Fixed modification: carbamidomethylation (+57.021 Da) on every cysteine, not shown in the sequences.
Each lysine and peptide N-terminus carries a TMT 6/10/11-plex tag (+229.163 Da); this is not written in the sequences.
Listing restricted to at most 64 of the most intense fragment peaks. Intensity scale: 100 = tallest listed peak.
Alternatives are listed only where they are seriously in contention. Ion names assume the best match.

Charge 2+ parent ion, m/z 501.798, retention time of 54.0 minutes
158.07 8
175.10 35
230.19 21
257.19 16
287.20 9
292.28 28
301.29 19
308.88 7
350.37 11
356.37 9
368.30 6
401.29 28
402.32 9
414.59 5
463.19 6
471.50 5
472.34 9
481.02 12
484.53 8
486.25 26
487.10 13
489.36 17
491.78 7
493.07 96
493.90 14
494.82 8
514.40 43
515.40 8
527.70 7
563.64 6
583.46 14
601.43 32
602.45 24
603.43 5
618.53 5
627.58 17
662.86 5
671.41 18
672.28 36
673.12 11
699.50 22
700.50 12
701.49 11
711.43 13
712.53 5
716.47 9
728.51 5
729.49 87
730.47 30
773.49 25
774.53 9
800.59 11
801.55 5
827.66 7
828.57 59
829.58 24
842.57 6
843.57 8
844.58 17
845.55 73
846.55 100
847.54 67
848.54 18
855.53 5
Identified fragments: 175.10 y1; 402.32 y3; 489.36 y4; 602.45 y5; 716.47 y6; 287.20 b1; 401.29 b2; 514.40 b3; 601.43 b4; 729.49 b5; 828.57 b6; 257.19 y2-NH3; 472.34 y4-NH3; 699.50 y6-NH3; 583.46 b4-H2O; 711.43 b5-H2O; 800.59 a6; 493.07 parent-H2O++; 515.40 b3 isotope; 603.43 y5 isotope; 700.50 y6-NH3 isotope; 730.47 b5 isotope; 829.58 b6 isotope
Ranked matches:
#1 GNISQVR 0.99
Chemical formula: C39[13C]4H76N13[15N]O13 | Theoretical neutral mass: 1001.5821 Da | Backbone bonds with an ion: 6 of 6 | Neutral mass: 1001.581 Da

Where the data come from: The sample was prepared from Synechococcus elongatus PCC 7942 = FACHB-805. Sample conditions: strain: PCC 7942; time: dusk; extract: insoluble pellet fraction. The proteins underwent trypsin digestion. Acquired on Orbitrap Fusion Lumos with CID. Fragment tolerance: 0.5 m/z.